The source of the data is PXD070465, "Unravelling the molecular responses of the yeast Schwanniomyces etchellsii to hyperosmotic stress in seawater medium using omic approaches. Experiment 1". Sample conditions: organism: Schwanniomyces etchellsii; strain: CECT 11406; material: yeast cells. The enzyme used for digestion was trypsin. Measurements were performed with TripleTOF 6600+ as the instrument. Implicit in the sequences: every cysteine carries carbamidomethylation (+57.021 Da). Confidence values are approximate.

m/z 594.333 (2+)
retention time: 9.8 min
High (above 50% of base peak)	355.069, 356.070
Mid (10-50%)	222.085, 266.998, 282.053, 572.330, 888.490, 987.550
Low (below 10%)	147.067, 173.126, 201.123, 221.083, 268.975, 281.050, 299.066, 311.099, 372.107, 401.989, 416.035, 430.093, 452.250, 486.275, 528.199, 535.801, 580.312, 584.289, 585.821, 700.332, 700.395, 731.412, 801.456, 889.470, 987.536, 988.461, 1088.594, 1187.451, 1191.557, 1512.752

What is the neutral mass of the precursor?
1186.651 Da, obtained as 2 × (m/z − 1.00728).

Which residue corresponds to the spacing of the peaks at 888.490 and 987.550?
Here the gap is 99.060, a match for valine (V) with its residue mass of 99.068.

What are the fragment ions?
- y5, 572.330
- y6 +Q, 700.395
- y7 +T, 801.456
- y8 +S, 888.490
- y9 +V, 987.550
- y10 +T, 1088.594
- b2 +VT, 201.123
- y10-H2O^2, 535.801
- a2, 173.126
- precursor-NH3^2, 585.821

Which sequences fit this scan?
VTVSTQPTNIK
Assignment confidence: 99%

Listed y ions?
y5, y6, y7, y8, y9 and y10.

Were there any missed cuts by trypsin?
It has none.

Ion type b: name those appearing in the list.
b2.

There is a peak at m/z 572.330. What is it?
The peak at m/z 572.330 is the ion y5, which here means the last 5 residues (PTNIK), charge 1+.